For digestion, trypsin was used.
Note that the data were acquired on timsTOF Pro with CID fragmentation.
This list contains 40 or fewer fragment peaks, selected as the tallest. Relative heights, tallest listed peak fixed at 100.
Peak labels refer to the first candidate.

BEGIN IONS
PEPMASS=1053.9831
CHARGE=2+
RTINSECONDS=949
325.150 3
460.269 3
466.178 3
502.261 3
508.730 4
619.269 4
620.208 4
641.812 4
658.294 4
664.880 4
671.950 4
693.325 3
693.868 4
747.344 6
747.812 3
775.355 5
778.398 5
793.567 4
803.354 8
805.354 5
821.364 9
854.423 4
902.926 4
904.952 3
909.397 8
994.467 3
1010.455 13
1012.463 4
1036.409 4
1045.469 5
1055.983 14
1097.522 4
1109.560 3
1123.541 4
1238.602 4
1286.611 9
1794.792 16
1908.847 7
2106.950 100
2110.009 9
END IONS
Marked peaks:
m/z 693.33: y12(2+)
m/z 803.35: b8-H2O
m/z 821.36: b8
m/z 909.40: y8
m/z 994.47: y18-H2O(2+)
m/z 1010.46: y9
m/z 1045.47: precursor-NH3(2+)
m/z 1097.52: b10
m/z 1123.54: y10
m/z 1286.61: y11
m/z 2106.95: precursor
Top hit: TVDEGYGVYLTYNLDGGDR - 90%
Modified residues: none
Molecular formula: C92H135N23O34
Monoisotopic mass: 2105.9542 Da
Share of listed intensity explained: 54%
Bond coverage: 5 of 18
Measured neutral mass: 2105.952 Da
Residues whose order the peaks leave open: T1-G7, Y12-R19